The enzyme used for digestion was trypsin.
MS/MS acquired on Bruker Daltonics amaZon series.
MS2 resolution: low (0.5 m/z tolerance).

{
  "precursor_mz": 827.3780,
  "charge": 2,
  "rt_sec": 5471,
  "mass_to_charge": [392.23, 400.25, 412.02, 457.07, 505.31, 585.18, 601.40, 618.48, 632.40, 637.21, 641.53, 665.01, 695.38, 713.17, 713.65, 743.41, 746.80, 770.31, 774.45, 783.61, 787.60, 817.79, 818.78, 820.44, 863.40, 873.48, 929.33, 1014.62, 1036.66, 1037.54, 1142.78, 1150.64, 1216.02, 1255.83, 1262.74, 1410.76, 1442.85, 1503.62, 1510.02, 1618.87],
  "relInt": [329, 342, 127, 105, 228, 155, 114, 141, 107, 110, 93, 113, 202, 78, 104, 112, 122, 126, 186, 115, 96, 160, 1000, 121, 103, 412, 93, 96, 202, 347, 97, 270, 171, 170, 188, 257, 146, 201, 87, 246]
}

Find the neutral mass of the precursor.
Multiplying (m/z − 1.00728) by 2 gives a neutral mass of 1652.741 Da.

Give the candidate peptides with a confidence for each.
1) NNYIIYVDDHYPK, 0.99

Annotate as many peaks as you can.
774.45 (y6) | 873.48 (y7) | 1036.66 (y8) | 1262.74 (y10) | 713.65 (y11²⁺) | 392.23 (b3) | 505.31 (b4) | 618.48 (b5) | 1410.76 (b11) | 601.40 (b5-NH3) | 818.78 (prec-H2O²⁺)